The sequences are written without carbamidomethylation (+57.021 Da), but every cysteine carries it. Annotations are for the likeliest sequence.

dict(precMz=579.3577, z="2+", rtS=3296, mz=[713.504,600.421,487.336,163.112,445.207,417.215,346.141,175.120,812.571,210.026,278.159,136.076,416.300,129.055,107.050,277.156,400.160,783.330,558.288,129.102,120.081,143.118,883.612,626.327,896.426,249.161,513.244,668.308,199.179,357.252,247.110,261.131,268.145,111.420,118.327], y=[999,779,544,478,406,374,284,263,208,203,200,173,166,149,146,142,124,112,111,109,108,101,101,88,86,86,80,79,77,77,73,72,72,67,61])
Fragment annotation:
ion	m/z
y1	175.120
y3	416.300
y4	487.336
y5	600.421
y6	713.504
y6++	357.252
y7	812.571
y8	883.612
b3	346.141
b4	445.207
b5	558.288
a2	247.110
a4	417.215
imm(Y)	136.076
Proposed peptides:
- [-17.0265]-QYAVLIALKR (confident, 99%)
Mods: cyclisation to pyroglutamate on the N-terminus
Monoisotopic mass: 1156.6968 Da
Bond coverage: 7 of 9

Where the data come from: Proteolysis: trypsin. Instrument: Q Exactive, HCD.